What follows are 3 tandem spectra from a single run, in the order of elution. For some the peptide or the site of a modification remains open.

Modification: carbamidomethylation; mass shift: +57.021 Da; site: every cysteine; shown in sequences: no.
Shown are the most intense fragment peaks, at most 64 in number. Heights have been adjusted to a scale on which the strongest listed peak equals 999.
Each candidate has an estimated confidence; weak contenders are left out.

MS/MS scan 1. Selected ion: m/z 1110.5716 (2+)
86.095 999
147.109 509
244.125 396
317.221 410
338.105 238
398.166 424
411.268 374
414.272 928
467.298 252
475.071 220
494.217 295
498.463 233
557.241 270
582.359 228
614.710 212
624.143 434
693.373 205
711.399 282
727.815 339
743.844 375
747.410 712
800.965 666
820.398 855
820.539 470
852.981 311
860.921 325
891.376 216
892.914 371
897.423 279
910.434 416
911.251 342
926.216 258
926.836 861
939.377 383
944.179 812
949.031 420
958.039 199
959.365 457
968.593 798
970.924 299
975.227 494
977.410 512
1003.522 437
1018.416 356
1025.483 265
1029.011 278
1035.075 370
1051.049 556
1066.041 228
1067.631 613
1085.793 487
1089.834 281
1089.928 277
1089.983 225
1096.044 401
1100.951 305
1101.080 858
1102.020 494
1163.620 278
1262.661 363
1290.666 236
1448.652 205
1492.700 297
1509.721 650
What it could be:
1. VDTNSNLLTTITVDEPAPGLK + a sodium ion in place of a proton (+21.982 Da) (site open)	0.40
Fragment assignments:
317.221	y3+
414.272	y4+
582.359	y6+
711.399	y7+
1262.661	y12+
1003.522	y19++
1509.721	b14+
1492.700	b14-NH3+
86.095	imm L/I

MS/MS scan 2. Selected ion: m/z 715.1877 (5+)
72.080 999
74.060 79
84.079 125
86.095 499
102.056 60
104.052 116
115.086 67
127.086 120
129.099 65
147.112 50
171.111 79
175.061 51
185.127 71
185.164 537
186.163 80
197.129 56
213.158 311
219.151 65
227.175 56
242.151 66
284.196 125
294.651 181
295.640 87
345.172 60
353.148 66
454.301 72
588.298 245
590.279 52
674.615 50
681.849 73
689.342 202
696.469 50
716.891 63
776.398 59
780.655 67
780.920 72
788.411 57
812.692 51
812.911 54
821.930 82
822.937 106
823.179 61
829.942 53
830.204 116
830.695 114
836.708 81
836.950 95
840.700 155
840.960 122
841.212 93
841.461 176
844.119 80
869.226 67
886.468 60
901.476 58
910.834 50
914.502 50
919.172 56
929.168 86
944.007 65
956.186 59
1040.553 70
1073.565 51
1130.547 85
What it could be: not identified

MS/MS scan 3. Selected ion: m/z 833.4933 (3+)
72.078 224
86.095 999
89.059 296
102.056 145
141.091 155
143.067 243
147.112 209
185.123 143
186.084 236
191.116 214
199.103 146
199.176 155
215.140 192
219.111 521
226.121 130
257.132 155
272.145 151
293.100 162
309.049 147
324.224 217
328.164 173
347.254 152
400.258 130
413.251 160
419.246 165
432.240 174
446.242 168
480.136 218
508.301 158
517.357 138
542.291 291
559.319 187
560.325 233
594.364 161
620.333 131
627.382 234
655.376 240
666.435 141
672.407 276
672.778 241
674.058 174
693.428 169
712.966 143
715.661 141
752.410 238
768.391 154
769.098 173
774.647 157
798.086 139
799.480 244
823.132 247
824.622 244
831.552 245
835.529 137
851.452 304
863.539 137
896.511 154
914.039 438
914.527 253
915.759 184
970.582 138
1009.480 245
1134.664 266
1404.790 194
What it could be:
1. AFLNLIPLLVGNVGLIFTK[Carbamyl]GDLK	0.25
2. AFLNLIPLLVGNVGLIFTKGDLK[Carbamyl]	0.10
The peaks do not settle the modification site.
Fragment assignments (top candidate):
147.112	y1+
432.240	y4+
851.452	y7+
1134.664	y10+
1404.790	y13+
914.039	y17++
970.582	y18++
219.111	b2+
446.242	b4+
559.319	b5+
672.407	b6+
542.291	b5-NH3+
655.376	b6-NH3+
191.116	a2+
594.364	internal PLLVGN
72.078	imm V
86.095	imm L/I

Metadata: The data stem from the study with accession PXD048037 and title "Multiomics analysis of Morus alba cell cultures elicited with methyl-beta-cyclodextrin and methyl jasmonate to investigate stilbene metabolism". Taxonomy: Morus alba. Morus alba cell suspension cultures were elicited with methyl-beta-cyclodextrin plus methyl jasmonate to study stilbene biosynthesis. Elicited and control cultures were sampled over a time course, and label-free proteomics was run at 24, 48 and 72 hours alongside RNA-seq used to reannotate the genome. Sample details: material: suspension culture cells; extract: total protein, phenol extraction, tryptic digest. Enzyme used for proteolysis: trypsin. MS/MS on 6550 iFunnel Q-TOF LC/MS, fragmentation by CID.